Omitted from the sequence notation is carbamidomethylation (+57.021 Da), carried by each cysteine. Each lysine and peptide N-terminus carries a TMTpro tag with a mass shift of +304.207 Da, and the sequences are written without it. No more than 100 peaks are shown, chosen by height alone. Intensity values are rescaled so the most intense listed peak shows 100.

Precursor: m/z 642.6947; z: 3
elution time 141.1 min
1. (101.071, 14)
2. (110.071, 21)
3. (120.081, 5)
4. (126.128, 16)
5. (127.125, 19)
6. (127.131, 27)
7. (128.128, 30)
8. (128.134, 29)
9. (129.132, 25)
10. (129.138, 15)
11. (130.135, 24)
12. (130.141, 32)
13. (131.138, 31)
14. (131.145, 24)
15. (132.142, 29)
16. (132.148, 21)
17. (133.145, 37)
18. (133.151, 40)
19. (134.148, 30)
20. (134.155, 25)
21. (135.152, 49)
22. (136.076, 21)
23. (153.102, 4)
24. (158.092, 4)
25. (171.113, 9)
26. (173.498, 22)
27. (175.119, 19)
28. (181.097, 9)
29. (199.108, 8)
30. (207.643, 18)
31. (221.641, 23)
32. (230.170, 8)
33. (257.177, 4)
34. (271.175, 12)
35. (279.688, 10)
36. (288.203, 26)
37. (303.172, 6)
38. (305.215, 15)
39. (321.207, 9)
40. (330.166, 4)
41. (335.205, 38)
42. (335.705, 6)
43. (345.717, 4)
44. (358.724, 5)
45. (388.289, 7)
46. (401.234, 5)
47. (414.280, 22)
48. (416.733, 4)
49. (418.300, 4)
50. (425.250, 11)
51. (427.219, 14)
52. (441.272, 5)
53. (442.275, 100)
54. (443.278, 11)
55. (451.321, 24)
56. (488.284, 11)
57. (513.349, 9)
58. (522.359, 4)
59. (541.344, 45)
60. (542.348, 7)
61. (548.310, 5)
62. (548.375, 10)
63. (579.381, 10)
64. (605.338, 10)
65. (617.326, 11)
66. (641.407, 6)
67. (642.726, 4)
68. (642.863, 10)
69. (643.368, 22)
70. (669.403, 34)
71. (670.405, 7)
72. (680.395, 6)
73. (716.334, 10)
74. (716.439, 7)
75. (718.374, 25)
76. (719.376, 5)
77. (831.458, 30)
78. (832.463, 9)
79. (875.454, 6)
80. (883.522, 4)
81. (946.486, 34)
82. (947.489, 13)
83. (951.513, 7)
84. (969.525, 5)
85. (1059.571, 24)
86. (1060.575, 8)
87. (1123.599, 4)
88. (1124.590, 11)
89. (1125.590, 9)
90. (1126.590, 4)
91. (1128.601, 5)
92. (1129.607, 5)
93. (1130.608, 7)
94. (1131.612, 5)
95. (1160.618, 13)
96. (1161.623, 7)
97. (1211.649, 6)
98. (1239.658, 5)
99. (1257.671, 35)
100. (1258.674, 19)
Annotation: imm. Q = 101.07; imm. H = 110.07; reporter ion = 126.13; reporter ion = 127.13; reporter ion = 127.13; reporter ion = 128.13; reporter ion = 128.13; reporter ion = 129.13; reporter ion = 129.14; reporter ion = 130.14; reporter ion = 130.14; reporter ion = 131.14; reporter ion = 131.15; reporter ion = 132.14; reporter ion = 132.15; reporter ion = 133.15; reporter ion = 133.15; reporter ion = 134.15; reporter ion = 134.16; reporter ion = 135.15; y1-NH3 = 158.09; int PT-CO = 171.11; y1 = 175.12; int PT-H2O = 181.10; int PT = 199.11; b1(2+) = 221.64; b2(2+) = 271.18; y2 = 288.20; cleaved tag = 305.22; int TLD = 330.17; b3(2+) = 335.21; b3(2+) iso1 = 335.71; a1 = 414.28; b5-H2O(2+) = 425.25; int PTLD = 427.22; b1 = 442.28; b1 iso1 = 443.28; y4 = 488.28; a2 = 513.35; b2 = 541.34; b2 iso1 = 542.35; b7(2+) = 548.31; y5 = 617.33; b3 = 669.40; b3 iso1 = 670.41; y6 = 718.37; y6 iso1 = 719.38; y7 = 831.46; y7 iso1 = 832.46; y8 = 946.49; y8 iso1 = 947.49; y9 = 1059.57; y9 iso1 = 1060.58; y10 = 1160.62; y10 iso1 = 1161.62; y11-H2O = 1239.66; y11 = 1257.67; y11 iso1 = 1258.67
Peptide call: HVQPTLDLTEAELR
P(correct): 99%
Monoisotopic mass: 1925.0543 Da | Precursor mass error: +4.1 ppm | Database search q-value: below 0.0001 | From protein: Chondroitin sulfate proteoglycan 4 (Cspg4, Q8VHY0) | Location: 452-465 | Taxon: Mus musculus | Neutral mass: 1925.062 Da
Probably co-isolated: LFDSTTLEHQK (3+, m/z 643.03): y1 = 451.32; y2 = 579.38; b3 = 680.40; y3 = 716.44; b6 = 969.53; b8 = 1211.65

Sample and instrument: The sample was prepared from Mus musculus. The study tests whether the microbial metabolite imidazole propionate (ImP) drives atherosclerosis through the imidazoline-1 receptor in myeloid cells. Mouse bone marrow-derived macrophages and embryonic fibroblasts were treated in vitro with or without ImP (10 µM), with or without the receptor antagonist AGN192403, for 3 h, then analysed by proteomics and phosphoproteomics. Enzyme: trypsin. Fragmentation was carried out by HCD, with Orbitrap Fusion as the instrument.